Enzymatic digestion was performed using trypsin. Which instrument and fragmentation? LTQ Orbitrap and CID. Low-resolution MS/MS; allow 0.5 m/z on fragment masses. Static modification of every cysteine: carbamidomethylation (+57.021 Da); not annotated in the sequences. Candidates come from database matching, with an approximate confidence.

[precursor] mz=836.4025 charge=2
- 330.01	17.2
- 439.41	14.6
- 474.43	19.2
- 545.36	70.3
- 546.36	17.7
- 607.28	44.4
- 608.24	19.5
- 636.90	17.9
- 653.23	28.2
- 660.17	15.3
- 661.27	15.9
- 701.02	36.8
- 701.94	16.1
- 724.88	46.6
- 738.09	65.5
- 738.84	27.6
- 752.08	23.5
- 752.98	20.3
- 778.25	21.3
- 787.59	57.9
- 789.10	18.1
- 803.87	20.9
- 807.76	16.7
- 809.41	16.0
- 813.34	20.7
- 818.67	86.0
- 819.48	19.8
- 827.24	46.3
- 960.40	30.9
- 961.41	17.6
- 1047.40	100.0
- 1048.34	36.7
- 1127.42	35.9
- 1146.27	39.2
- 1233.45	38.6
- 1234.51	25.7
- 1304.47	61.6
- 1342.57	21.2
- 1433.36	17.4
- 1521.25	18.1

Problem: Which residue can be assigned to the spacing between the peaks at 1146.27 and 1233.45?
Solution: Subtraction gives 87.18, which matches the residue mass of serine (S) (87.03).

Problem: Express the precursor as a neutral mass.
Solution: With 1.00728 as the proton mass, (m/z − 1.00728) × 2 = 1670.790 Da.

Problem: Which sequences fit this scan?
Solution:
1. PAAQASVSNGEDAGGGVGK | 99%

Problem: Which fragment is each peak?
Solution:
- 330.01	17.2 [unassigned]
- 439.41	14.6 [b5]
- 474.43	19.2 [y6]
- 545.36	70.3 [y7]
- 546.36	17.7 [y7 iso1]
- 607.28	44.4 [b7-H2O]
- 608.24	19.5 [unassigned]
- 636.90	17.9 [unassigned]
- 653.23	28.2 [y15^2]
- 660.17	15.3 [y8]
- 661.27	15.9 [unassigned]
- 701.02	36.8 [unassigned]
- 701.94	16.1 [unassigned]
- 724.88	46.6 [unassigned]
- 738.09	65.5 [unassigned]
- 738.84	27.6 [unassigned]
- 752.08	23.5 [unassigned]
- 752.98	20.3 [unassigned]
- 778.25	21.3 [unassigned]
- 787.59	57.9 [unassigned]
- 789.10	18.1 [y9]
- 803.87	20.9 [unassigned]
- 807.76	16.7 [unassigned]
- 809.41	16.0 [b9-NH3]
- 813.34	20.7 [unassigned]
- 818.67	86.0 [unassigned]
- 819.48	19.8 [unassigned]
- 827.24	46.3 [precursor-H2O^2]
- 960.40	30.9 [y11]
- 961.41	17.6 [y11 iso1]
- 1047.40	100.0 [y12]
- 1048.34	36.7 [y12 iso1]
- 1127.42	35.9 [b12]
- 1146.27	39.2 [y13]
- 1233.45	38.6 [y14]
- 1234.51	25.7 [y14 iso1]
- 1304.47	61.6 [y15]
- 1342.57	21.2 [unassigned]
- 1433.36	17.4 [unassigned]
- 1521.25	18.1 [unassigned]

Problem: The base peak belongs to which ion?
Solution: m/z: 1047.40 | Ion: y12 | Description: the last 12 residues (SNGEDAGGGVGK), charge 1+

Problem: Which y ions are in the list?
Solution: y6, y7, y8, y9, y11, y12, y13, y14 and y15.

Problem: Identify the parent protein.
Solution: Ubiquitin domain-containing protein UBFD1 (Ubfd1, Q78JW9), residues 124 to 142.